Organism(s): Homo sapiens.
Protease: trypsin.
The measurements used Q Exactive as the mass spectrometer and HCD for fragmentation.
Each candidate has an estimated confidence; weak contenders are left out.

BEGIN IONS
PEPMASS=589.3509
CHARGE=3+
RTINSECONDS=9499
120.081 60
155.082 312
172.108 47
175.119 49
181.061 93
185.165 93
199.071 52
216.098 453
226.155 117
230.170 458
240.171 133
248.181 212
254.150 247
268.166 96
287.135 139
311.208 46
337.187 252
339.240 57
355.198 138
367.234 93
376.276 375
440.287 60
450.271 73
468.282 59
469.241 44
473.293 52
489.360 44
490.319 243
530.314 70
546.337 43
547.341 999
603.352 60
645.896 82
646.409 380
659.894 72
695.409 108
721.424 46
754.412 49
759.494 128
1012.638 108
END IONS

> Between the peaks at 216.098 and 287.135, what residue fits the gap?
That is a gap of 71.037, so it matches alanine (A) (residue mass 71.037).

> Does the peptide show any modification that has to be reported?
Yes. To be listed: a TMT 6/10/11-plex tag on K16.

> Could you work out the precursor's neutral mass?
In daltons, 1765.031, from (m/z − 1.00728) × 3.

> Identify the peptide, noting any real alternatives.
SQAPGISLPGVLVGNK(+229.16)
Estimated confidence: 99%
Competing matches: -

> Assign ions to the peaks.
155.082 -> internal PG, 199.071 -> b2-NH3, 216.098 -> b2, 230.170 -> cleaved tag, 254.150 -> internal PGV, 268.166 -> internal PGI, 287.135 -> b3, 355.198 -> internal PGIS, 367.234 -> internal LPGV, 376.276 -> y1, 468.282 -> internal PGISL, 473.293 -> y2-NH3, 490.319 -> y2, 530.314 -> y3-NH3, 547.341 -> y3, 646.409 -> y4, 754.412 -> b8, 759.494 -> y5, 1012.638 -> y8

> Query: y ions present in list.
y1, y2, y3, y4, y5 and y8.